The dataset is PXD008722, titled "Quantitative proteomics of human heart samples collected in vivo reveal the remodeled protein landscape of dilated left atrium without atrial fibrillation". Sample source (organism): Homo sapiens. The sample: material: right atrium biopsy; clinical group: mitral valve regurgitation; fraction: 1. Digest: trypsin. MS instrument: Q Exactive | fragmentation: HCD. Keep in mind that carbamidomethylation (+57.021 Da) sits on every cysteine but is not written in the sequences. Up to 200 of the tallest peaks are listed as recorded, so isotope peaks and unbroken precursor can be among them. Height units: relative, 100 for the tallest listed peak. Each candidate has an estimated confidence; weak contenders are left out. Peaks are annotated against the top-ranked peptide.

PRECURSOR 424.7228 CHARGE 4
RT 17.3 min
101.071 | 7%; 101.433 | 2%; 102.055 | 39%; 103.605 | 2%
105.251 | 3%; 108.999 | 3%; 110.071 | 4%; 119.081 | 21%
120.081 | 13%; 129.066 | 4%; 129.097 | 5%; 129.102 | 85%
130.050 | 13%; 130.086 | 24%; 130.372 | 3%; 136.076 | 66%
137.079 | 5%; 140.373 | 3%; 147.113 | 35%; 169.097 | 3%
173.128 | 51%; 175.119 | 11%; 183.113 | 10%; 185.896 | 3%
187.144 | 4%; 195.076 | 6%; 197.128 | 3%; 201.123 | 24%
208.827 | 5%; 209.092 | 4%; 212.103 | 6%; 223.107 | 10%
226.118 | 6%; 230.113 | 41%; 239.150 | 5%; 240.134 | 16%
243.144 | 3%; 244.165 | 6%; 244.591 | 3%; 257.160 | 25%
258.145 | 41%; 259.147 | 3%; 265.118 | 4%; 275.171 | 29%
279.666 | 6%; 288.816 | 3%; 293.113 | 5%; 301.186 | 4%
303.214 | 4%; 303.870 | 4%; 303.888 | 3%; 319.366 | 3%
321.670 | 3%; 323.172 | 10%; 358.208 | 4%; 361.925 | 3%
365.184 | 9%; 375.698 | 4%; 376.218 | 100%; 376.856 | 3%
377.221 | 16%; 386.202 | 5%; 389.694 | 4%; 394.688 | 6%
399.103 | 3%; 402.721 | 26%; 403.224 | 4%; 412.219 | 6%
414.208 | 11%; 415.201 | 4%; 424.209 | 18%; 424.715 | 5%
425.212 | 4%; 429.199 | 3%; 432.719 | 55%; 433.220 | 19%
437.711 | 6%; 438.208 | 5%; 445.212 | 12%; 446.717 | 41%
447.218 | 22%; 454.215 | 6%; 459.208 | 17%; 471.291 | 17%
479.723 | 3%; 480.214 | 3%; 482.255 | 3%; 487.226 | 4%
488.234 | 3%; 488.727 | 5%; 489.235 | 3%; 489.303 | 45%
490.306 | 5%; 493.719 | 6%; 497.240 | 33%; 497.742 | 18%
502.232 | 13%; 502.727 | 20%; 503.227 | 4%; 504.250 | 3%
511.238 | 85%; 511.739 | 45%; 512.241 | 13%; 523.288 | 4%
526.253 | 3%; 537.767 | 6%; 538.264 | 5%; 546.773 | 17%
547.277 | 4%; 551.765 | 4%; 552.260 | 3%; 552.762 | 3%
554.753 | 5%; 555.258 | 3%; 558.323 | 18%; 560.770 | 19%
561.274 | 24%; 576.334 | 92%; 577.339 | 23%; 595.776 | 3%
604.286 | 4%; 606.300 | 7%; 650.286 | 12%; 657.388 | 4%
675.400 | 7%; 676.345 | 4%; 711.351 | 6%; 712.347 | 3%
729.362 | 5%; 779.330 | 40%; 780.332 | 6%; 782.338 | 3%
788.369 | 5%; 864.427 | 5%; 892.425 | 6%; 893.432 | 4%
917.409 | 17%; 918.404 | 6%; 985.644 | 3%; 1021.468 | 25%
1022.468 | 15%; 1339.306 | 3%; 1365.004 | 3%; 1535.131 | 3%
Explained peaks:
- y3, 376.218
- y5, 576.334
- b8++, 511.238
- y1-H2O, 129.102
- Y immonium, 136.076
- SL-CO internal, 173.128
- y4, 489.303
- b8++ M+1, 511.739
- TQ internal, 230.113
- y2-NH3, 258.145
- b7++, 446.717
- E immonium, 102.055
- y1, 147.113
- y2, 275.171
- y7++, 402.721
- y2-H2O, 257.160
- b8, 1021.468
- y1-NH3, 130.086
- SL internal, 201.123
- b9++ M+1, 561.274
- y5 M+1, 577.339
- b7++ M+1, 447.218
- b8-NH3++, 502.727
- b9++, 560.770
- y5-H2O, 558.323
- y4-H2O, 471.291
- y3 M+1, 377.221
- b8 M+1, 1022.468
- b8-H2O++, 502.232
- b8++ M+2, 512.241
- SL-H2O internal, 183.113
- b6++, 365.184
- Q immonium, 101.071
- y6, 675.400
- b7, 892.425
- b7-H2O++, 437.711
- b12++, 711.351
- y5-H2O++, 279.666
- b2-NH3, 226.118
- TQ-H2O internal, 212.103
- Y immonium M+1, 137.079
- b6, 729.362
- YE internal, 293.113
- a7, 864.427
- y4 M+1, 490.306
- y6-H2O, 657.388
- b8-NH3++ M+1, 503.227
- y3-H2O, 358.208
- b9-H2O++, 551.765
- b7 M+1, 893.432
- b10++, 604.286
- NRES internal, 487.226
- YE-CO internal, 265.118
- y7++ M+1, 403.224
- b10-NH3++, 595.776
- b5++, 321.670
- b2, 243.144
- y2-NH3 M+1, 259.147
Rank 1: NKNRESYEVSLTQK
Est. probability: 99%
PTMs: none; Molecular formula: C71H118N22O26; Monoisotopic mass: 1694.8588 Da; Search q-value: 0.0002; Protein match: OCIA domain-containing protein 1 (OCIAD1, Q9NX40); Protein positions: 204-217; Organism: Homo sapiens; Measured neutral mass: 1694.862 Da